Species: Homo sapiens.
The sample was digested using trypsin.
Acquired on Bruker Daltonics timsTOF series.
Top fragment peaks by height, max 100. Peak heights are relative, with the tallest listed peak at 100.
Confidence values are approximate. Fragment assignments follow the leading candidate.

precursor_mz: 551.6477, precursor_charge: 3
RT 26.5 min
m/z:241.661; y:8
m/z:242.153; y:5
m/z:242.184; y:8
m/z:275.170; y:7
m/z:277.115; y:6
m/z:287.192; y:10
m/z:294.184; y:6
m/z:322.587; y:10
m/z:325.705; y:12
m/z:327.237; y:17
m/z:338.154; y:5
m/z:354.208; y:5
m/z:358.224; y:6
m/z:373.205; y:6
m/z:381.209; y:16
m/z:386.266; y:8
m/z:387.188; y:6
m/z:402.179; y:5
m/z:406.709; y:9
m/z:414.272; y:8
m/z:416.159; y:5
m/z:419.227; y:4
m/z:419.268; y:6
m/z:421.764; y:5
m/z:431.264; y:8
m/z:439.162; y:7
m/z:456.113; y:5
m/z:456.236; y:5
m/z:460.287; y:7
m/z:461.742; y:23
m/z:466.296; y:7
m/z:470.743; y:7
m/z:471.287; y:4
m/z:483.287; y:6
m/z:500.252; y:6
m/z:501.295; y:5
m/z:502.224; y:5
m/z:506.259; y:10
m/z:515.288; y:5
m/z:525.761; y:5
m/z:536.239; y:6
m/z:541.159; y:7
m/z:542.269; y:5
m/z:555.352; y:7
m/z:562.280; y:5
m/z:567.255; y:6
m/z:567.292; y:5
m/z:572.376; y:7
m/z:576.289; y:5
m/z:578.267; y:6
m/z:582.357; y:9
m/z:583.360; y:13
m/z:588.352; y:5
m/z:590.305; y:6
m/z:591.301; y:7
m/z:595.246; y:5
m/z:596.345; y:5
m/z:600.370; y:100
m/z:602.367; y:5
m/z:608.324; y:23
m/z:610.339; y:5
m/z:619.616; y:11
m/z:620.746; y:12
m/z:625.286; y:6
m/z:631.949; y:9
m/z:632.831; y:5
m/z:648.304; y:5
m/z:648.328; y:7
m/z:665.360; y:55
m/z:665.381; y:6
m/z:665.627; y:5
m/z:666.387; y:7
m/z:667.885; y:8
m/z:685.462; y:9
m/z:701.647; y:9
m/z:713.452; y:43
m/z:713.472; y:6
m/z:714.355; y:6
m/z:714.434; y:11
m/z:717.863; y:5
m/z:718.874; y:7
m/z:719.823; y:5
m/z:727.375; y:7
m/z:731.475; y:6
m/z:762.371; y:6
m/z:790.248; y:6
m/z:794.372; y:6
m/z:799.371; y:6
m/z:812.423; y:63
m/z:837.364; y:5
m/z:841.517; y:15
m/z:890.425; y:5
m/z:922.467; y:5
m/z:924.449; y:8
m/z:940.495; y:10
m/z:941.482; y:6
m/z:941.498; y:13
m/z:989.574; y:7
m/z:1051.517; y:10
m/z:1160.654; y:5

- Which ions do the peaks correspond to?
  294.184 y2+ +FK, 381.209 y3+ +S, 665.360 y6+ +GNI, 812.423 y7+ +F, 940.495 y8+ +Q, 470.743 y8++, 327.237 b3+ +KVV, 414.272 b4+ +S, 501.295 b5+ +S, 600.370 b6+ +V, 713.452 b7+ +L, 841.517 b8+ +Q, 648.328 y6-NH3+, 922.467 y8-H2O+, 461.742 y8-H2O++, 483.287 b5-H2O+, 242.153 b5-H2O++, 582.357 b6-H2O+, 572.376 a6+, 685.462 a7+, 373.205 internal VVSS

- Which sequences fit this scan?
  KVVSSVLQFGNISFK
Est. probability: 99%
Also possible: none

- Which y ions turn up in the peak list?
  y2, y3, y6, y7 and y8.

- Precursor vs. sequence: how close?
  Error -5.1 ppm vs. calculated m/z 551.6505.

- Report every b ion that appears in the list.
  b3, b4, b5, b6, b7 and b8.